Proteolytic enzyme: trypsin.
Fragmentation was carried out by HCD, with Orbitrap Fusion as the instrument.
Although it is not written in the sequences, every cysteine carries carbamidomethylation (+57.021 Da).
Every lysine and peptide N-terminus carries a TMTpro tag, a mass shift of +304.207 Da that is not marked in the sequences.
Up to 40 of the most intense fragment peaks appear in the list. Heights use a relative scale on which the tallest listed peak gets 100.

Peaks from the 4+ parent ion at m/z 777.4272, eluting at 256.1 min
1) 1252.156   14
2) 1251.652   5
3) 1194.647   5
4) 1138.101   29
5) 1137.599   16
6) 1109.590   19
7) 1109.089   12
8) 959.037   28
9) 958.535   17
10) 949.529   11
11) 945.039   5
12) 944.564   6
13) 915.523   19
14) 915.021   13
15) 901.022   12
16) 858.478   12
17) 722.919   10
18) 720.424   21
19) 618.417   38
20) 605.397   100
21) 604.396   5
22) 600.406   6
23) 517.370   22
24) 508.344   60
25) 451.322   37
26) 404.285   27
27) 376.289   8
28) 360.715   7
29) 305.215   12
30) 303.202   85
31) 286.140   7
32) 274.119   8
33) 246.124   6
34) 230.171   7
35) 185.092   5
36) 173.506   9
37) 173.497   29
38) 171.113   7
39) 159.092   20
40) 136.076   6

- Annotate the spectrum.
  y1 +K	451.322
y2 +G	508.344
y3 +P	605.397
y3^2	303.202
y4 +D	720.424
y4^2	360.715
b1 +V	404.285
b2 +L	517.370
b3 +T	618.417
b10^2	722.919
b13^2 +PSS	858.478
b14^2 +I	915.021
b15^2 +S	958.535
b17^2 +WD	1109.089
b18^2 +G	1137.599
b20^2 +LD	1251.652
b3-H2O	600.406
b15-H2O^2	949.529
a1	376.289
internal GL	171.113
internal PS	185.092
internal SW-CO	246.124
internal SW	274.119
internal DGL	286.140
Imm-W	159.092
cleaved tag	305.215
b14^2 13C	915.523
b15^2 13C	959.037
b17^2 13C	1109.590
b18^2 13C	1138.101
b20^2 13C	1252.156

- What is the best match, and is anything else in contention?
  * VLTPTQVMNRPSSISWDGLDPGK	very strong, 99%

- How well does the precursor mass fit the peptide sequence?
  The theoretical m/z is 777.4267, which gives an error of +0.6 ppm.

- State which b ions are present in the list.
  b1, b2, b3, b10, b13, b14, b15, b17, b18 and b20.